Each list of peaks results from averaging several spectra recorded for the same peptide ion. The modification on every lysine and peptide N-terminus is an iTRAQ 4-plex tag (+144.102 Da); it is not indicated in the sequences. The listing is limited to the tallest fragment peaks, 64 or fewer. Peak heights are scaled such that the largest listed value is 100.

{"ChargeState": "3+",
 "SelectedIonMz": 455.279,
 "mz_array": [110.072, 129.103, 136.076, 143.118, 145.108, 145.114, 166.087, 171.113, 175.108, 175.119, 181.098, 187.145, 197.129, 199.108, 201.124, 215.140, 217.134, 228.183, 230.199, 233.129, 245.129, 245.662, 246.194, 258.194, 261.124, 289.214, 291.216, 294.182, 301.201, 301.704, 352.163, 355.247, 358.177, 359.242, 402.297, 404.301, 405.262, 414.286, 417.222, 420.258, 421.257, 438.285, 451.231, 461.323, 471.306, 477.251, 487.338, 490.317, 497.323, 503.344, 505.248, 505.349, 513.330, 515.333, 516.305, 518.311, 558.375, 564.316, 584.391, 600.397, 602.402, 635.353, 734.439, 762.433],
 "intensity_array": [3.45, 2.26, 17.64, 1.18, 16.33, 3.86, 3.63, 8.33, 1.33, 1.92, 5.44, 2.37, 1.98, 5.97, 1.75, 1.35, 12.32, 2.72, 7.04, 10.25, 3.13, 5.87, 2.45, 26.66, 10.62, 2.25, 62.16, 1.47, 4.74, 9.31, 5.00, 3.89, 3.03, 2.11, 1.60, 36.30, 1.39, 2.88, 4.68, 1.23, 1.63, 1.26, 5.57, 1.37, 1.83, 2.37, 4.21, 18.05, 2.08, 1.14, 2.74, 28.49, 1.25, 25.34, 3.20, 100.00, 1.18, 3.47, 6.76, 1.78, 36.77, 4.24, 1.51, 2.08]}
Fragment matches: 291.216 (y1 +K) | 404.301 (y2 +L) | 505.349 (y3 +T) | 602.402 (y4 +P) | 301.704 (y4(2+)) | 258.194 (b1 +I) | 355.247 (b2 +P) | 518.311 (b3 +Y) | 762.433 (b5 +PF) | 487.338 (y3-18) | 584.391 (y4-18) | 230.199 (a1) | 490.317 (a3) | 734.439 (a5) | 171.113 (internal PT-28) | 181.098 (internal PT-18) | 187.145 (internal TL-28) | 197.129 (internal TL-18) | 199.108 (internal PT) | 215.140 (internal TL) | 217.134 (internal PF-28) | 233.129 (internal PY-28) | 245.129 (internal PF) | 261.124 (internal PY) | 358.177 (internal PYP) | 505.248 (internal PYPF) | 136.076 (immonium Y) | 145.108 (tag ion)
Proposed sequence: IPYPFPTLK [0.99]
Mods: only the fixed ones
Formula: C63[13C]6H106N12[15N]2O14
Theoretical neutral mass: 1362.8155 Da
Residues the ladder does not order: P4-F5

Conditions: The sample was sourced from Plasmodium falciparum. Fragmentation | HCD.